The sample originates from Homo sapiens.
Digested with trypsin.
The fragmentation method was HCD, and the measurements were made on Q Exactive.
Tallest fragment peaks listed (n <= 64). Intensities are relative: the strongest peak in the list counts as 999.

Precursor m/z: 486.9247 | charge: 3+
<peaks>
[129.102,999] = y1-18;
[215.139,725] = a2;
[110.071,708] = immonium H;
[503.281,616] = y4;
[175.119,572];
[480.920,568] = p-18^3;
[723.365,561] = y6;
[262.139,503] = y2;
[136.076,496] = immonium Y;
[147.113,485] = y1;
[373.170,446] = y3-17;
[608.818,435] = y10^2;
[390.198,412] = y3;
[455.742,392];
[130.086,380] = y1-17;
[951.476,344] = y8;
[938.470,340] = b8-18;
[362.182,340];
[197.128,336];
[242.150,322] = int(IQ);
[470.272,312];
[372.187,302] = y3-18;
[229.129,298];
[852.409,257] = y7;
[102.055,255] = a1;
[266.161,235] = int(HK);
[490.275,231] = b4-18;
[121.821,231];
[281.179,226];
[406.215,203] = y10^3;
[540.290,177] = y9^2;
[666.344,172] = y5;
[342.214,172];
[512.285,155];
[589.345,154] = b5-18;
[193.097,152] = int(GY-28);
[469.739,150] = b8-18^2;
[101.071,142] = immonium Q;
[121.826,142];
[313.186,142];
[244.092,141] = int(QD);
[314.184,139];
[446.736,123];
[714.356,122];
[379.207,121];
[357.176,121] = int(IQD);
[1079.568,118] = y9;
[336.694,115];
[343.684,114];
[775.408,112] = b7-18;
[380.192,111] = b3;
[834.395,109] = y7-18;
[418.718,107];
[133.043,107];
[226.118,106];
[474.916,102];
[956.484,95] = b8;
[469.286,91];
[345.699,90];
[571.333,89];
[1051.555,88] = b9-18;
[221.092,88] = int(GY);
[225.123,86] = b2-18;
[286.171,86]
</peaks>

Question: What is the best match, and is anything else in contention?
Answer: ELHKVEGYIQDK
Assignment confidence: 0.99